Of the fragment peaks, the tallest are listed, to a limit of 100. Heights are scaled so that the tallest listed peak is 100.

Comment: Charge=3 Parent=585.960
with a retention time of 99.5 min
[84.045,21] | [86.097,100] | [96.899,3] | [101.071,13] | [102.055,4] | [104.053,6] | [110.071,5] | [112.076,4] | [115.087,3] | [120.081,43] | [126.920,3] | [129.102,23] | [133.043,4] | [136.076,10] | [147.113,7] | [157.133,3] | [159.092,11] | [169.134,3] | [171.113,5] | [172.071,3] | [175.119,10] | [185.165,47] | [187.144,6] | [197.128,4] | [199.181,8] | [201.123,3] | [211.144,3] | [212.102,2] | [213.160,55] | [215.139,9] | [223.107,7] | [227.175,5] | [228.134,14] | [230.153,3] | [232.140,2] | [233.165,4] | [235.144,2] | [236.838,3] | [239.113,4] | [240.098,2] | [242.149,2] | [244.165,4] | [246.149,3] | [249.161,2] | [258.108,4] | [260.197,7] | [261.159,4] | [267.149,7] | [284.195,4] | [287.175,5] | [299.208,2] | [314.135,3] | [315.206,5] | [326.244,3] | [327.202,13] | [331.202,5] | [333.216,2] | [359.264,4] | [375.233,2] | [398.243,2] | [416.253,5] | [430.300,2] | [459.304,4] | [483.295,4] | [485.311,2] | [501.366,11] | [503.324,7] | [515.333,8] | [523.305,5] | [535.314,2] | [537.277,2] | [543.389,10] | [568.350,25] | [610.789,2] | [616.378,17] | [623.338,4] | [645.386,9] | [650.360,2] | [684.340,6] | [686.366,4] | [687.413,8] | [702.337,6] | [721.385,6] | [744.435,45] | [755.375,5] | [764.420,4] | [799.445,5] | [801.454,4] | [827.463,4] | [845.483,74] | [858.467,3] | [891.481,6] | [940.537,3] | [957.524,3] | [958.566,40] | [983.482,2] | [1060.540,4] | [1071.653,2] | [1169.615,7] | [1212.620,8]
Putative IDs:
1) FFQLC(cam)SDNVWGVRK: 90%
Modifications: carbamidomethylation on C5
Formula: C80H118N22O21S
Bond coverage: 6 of 13
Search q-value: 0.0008
Neutral mass: 1754.858 Da
Residues whose order the peaks leave open: F1-L4, S6-N8, G11-R13
Peak annotations: 84.045 = immonium Q-NH3, 86.097 = immonium L/I, 101.071 = immonium Q, 120.081 = immonium F, 129.102 = y1-H2O, 133.043 = immonium C(cam), 147.113 = y1, 159.092 = immonium W, 230.153 = y4++, 267.149 = a2, 459.304 = y4, 610.789 = y10++, 645.386 = y5, 744.435 = y6, 1060.540 = y9
Probable second peptide in the scan: VLITGATGLLGR/2 at m/z 585.86, with 175.119 = y1, 213.160 = b2, 232.140 = y2, 326.244 = b3, 616.378 = y6, 687.413 = y7, 845.483 = y9, 958.566 = y10, 1071.653 = y11

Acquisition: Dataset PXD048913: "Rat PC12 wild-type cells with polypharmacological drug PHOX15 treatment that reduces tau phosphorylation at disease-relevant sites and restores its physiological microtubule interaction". Species: Rattus norvegicus. Proteins were proteolysed with trypsin. Acquired on Q Exactive.